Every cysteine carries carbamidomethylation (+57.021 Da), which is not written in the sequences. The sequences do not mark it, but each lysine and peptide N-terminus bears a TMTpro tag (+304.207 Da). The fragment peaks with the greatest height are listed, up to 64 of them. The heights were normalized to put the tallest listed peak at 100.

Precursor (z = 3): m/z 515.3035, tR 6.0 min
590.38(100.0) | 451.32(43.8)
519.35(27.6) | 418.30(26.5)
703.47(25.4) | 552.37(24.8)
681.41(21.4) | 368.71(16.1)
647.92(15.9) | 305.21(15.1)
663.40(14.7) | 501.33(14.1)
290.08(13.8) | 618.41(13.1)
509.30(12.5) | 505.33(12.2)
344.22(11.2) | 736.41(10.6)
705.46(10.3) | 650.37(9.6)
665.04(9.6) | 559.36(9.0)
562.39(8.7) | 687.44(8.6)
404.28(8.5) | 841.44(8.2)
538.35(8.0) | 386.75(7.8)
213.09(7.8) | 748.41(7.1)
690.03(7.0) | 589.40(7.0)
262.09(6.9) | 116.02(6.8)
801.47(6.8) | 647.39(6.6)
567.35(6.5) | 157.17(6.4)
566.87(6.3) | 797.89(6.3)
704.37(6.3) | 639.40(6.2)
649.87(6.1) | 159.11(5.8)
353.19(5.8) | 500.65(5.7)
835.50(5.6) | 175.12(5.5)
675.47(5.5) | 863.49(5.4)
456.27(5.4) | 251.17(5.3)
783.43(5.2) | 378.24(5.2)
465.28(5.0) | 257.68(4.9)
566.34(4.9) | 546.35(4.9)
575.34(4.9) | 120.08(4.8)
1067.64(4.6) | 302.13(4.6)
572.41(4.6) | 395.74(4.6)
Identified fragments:
| m/z | ion |
|---|---|
| 451.32 | y1 +K |
| 552.37 | y2 +T |
| 681.41 | y3 +E |
| 841.44 | y4 +C |
| 418.30 | b1 +I |
| 519.35 | b2 +T |
| 590.38 | b3 +A |
| 703.47 | b4 +L |
| 863.49 | b5 +C |
| 663.40 | y3-H2O |
| 501.33 | b2-H2O |
| 562.39 | a3 |
| 835.50 | a5 |
| 509.30 | precursor-H2O³⁺ |
| 262.09 | internal-CE-CO |
| 290.08 | internal-CE |
| 305.21 | intact tag |
What it could be:
- ITALCETK (almost certain, 99%)
Mods: only the fixed ones; Molecular formula: C55[13C]14H120N12[15N]4O20S; Precursor error: -3.2 ppm; Intensity explained: 52%; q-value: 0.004; Source protein: Autophagy-related protein 2 homolog A (ATG2A, Q2TAZ0); Position in protein: 937-944; Organism: Homo sapiens

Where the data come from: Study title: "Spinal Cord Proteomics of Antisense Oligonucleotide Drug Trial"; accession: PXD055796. Species: Homo sapiens. Recorded for this sample: run type: fraction series; material: spinal cord tissue; extract: high-pH reversed-phase peptide fraction; fraction: 05. Protein digestion was performed with trypsin. Instrument: Orbitrap Astral, HCD.